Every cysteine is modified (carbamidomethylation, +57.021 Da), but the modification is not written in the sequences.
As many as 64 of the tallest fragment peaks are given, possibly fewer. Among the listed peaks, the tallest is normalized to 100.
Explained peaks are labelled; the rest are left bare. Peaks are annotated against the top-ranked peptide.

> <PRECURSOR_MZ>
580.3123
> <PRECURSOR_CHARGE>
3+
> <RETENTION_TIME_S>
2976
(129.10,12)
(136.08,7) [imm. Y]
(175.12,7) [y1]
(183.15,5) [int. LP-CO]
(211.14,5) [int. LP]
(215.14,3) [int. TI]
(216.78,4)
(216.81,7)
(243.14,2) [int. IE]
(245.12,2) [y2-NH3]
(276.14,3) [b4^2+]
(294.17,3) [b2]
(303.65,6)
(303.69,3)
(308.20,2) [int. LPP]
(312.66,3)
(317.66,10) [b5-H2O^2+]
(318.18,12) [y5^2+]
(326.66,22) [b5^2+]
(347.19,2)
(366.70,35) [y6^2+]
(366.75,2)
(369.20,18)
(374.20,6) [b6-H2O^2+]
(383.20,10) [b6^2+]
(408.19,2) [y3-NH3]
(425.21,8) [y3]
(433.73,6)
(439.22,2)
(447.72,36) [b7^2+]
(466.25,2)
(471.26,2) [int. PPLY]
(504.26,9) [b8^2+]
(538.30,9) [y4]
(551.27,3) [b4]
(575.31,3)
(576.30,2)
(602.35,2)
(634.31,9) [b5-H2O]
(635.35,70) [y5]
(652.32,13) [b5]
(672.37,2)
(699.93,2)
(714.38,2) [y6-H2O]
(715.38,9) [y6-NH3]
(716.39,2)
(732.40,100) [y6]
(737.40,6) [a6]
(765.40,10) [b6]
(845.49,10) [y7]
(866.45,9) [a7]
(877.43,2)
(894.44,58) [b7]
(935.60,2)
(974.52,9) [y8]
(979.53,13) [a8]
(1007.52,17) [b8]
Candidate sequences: {"HRQETIELPPLYSR": "very high"}
Error: -0.7 ppm; Matched intensity: 86%; Bonds covered: 10 of 13; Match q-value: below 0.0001; Protein's organism: Streptococcus mutans; Observed mass: 1737.915 Da; Residues whose order the peaks leave open: H1-R2, Q3-E4, Y12-S13

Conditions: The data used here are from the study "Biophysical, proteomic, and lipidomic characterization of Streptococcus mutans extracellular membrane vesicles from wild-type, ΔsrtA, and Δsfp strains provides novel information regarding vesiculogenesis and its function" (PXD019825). Taxon: Streptococcus mutans serotype C. Sample details: material: cytoplasmic membrane; medium: Terleckyj defined medium; genotype: wild type. Cleaved with trypsin. Run on Q Exactive HF.